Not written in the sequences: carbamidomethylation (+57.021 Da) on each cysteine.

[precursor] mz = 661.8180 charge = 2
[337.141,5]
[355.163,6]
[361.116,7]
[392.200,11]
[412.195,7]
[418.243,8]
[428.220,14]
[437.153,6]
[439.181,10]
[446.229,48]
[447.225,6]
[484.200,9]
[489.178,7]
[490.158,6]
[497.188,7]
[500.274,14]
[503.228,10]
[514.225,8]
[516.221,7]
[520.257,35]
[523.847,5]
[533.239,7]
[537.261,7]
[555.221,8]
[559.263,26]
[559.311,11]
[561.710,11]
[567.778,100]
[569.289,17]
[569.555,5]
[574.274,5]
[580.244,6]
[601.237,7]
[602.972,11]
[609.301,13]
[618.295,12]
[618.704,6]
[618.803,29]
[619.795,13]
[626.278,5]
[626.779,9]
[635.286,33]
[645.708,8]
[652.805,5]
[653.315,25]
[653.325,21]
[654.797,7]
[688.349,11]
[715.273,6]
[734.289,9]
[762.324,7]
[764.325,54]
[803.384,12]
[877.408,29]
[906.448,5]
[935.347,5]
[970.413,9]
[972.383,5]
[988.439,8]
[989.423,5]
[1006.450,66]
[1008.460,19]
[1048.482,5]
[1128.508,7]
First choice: STKELEDMNQK
Conf.: almost certain
Theoretical neutral mass: 1321.6184 Da; Matched intensity: 63%; Bonds covered: 8 of 10
Peak labels: int DMN at 361.116; b4-H2O at 428.220; b4 at 446.229; int DMNQ at 489.178; int EDMN at 490.158; int KELE at 500.274; y4-NH3 at 503.228; b9-NH3 2+ at 516.221; y4 at 520.257; y9-NH3 2+ at 559.263; b5 at 559.311; y9 2+ at 567.778; b10-NH3 2+ at 580.244; y10-H2O 2+ at 609.301; y10 2+ at 618.295; y5 at 635.286; prec-H2O 2+ at 652.805; prec-NH3 2+ at 653.315; b6 at 688.349; y6 at 764.325; b7 at 803.384; y7 at 877.408; y8-H2O at 988.439; y8-NH3 at 989.423; y8 at 1006.450; b9 at 1048.482

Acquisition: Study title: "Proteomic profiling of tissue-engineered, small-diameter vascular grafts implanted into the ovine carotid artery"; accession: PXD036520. Taxonomy: Ovis aries. Protein digestion was performed with trypsin. Mass spectrometer: timsTOF Pro.